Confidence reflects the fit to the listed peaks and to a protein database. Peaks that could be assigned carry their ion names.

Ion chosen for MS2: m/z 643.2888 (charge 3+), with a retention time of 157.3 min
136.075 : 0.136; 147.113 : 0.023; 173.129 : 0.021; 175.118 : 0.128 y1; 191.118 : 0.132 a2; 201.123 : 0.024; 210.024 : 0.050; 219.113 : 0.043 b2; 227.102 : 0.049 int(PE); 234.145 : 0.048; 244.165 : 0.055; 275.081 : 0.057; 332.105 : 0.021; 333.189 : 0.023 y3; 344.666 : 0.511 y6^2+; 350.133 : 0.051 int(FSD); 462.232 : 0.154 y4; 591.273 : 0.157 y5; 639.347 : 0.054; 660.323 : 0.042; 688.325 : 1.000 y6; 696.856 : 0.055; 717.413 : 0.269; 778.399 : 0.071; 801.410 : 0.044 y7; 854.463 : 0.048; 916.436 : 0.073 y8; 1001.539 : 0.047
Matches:
- AFSDFVESEDLPEESAR (confidence 99%)
PTMs: none
Error: -1.9 ppm
Intensity explained: 70%
Bonds covered: 8 of 16
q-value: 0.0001
Protein's organism: Pseudomonas putida
Measured neutral mass: 1926.845 Da
Order not shown by the fragments: A1-F2, S3-E9, S15-A16

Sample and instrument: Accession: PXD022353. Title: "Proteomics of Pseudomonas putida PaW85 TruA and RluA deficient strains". The sample analysed here came from Pseudomonas putida KT2440. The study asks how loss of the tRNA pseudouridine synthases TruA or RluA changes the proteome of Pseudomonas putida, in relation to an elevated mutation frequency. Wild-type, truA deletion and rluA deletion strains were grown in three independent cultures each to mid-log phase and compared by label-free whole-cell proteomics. Sample conditions: strain: PaW85 (KT2440 isogenic); material: whole cells; genotype: wild type; medium: M9 glucose + casamino acids; time: mid-log phase. Protease for the digest: trypsin. The peptides were measured on LTQ Orbitrap XL.